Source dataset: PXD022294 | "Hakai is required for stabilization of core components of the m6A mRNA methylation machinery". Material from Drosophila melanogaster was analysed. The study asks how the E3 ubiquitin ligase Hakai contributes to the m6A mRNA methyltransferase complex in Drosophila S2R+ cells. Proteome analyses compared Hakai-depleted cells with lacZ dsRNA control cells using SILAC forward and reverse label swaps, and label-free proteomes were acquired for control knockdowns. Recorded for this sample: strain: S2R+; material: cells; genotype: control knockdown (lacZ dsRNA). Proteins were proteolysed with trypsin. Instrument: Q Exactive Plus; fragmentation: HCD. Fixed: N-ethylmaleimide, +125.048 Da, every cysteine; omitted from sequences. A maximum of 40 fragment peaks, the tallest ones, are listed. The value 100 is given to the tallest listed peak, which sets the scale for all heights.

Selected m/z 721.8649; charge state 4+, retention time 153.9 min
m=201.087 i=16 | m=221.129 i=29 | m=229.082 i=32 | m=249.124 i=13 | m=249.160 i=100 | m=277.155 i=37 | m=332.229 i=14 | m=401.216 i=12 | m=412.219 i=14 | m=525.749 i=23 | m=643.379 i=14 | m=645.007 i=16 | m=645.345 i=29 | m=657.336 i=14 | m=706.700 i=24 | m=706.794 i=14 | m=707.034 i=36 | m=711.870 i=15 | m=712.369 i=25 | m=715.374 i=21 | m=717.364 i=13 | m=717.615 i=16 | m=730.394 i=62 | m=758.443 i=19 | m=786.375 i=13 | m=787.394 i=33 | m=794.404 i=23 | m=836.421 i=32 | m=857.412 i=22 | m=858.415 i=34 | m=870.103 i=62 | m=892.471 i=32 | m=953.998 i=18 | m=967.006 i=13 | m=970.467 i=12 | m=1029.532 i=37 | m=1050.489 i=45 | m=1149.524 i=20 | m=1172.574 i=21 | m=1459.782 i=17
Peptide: YLTFTDSPYHTVPPTIEKFEADGKK [probable, 90%]
Mods: none | Formula: C134H198N30O41 | Monoisotopic mass: 2883.4331 Da | Organism: Drosophila melanogaster | Observed mass: 2883.430 Da | Residues the ladder does not order: Y1-L2, T5-D6, S7-V12, P13-K18, F19-D22, G23-K25
Fragment assignments:
ion	m/z
int(EA)	201.087
int(TF-CO)	221.129
int(TF)	249.124
a2	249.160
b2	277.155
y3	332.229
y19+++	715.374
precursor-H2O++++	717.364
precursor-NH3++++	717.615
y13++	730.394
y21+++	787.394
y7	794.404
y22+++	836.421
y23+++	870.103
y13	1459.782